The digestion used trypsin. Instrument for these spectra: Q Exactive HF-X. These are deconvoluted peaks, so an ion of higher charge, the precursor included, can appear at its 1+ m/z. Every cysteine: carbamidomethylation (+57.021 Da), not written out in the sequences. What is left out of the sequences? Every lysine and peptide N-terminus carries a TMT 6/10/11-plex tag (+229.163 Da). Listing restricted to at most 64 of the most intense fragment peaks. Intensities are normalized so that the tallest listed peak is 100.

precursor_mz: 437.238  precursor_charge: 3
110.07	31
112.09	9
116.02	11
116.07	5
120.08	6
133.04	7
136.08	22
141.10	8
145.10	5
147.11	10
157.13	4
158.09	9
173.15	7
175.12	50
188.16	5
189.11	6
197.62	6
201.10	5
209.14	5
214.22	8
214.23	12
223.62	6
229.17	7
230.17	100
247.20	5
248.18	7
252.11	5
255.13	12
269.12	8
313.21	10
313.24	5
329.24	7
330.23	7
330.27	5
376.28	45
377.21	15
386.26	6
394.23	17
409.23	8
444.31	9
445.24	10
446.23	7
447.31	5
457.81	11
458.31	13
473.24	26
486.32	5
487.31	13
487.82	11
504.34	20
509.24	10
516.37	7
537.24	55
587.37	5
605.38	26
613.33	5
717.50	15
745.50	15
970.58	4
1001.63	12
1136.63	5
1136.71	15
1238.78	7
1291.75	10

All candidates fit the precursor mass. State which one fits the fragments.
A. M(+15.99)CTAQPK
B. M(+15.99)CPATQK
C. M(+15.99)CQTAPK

Choice B (M(+15.99)CPATQK).

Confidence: 99%
Fragment ions: {"imm. C(cam)": 133.04, "whole tag": 230.17, "y1": 376.28, "b1": 377.21, "b2-CH4SO": 473.24, "y2-H2O": 486.32, "y2-NH3": 487.31, "y2": 504.34, "a2": 509.24, "b2": 537.24, "y3-H2O": 587.37, "y3": 605.38}